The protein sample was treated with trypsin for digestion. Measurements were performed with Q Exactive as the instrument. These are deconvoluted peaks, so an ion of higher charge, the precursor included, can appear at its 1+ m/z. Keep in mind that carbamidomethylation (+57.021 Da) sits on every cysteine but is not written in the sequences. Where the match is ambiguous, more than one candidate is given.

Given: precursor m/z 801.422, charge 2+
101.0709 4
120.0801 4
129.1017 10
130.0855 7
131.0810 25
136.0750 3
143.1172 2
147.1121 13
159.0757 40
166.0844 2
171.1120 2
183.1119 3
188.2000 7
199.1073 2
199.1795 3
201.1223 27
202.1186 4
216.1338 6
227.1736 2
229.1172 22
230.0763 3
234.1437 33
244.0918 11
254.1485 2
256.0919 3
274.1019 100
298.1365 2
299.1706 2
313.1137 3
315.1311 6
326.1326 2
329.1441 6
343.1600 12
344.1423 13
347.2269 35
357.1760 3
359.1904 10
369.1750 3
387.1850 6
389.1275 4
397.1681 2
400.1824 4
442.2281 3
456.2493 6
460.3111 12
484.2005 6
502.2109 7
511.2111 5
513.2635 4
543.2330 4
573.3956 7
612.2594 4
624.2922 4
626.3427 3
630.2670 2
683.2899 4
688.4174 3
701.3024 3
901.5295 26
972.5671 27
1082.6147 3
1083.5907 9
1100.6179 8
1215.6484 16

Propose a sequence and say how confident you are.
SAN[Deamidated]LDQAVNDLILSK
Certainty: 99%

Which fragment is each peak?
147.1121 y1 | 234.1437 y2 | 347.2269 y3 | 460.3111 y4 | 573.3956 y5 | 688.4174 y6 | 901.5295 y8 | 972.5671 y9 | 1100.6179 y10 | 1215.6484 y11 | 159.0757 b2 | 274.1019 b3 | 387.1850 b4 | 502.2109 b5 | 630.2670 b6 | 701.3024 b7 | 129.1017 y1-H2O | 130.0855 y1-NH3 | 216.1338 y2-H2O | 1082.6147 y10-H2O | 1083.5907 y10-NH3 | 256.0919 b3-H2O | 369.1750 b4-H2O | 484.2005 b5-H2O | 612.2594 b6-H2O | 683.2899 b7-H2O | 131.0810 a2 | 359.1904 a4 | 143.1172 AV-CO internal | 171.1120 AV internal | 183.1119 LS-H2O internal | 199.1795 LI-CO internal | 201.1223 LS internal | 227.1736 LI internal | 229.1172 N[Deamidated]L internal | 230.0763 ND internal | 244.0918 DQ internal | 299.1706 QAV internal | 329.1441 VND internal | 343.1600 NDL internal | 344.1423 N[Deamidated]LD internal | 357.1760 LDQ internal | 400.1824 AVND internal | 442.2281 VNDL internal | 101.0709 imm. Q

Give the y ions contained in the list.
y1, y2, y3, y4, y5, y6, y8, y9, y10 and y11.

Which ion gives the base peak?
Assignment for m/z 274.1019: b3, i.e. the first 3 residues (SAN), charge 1+.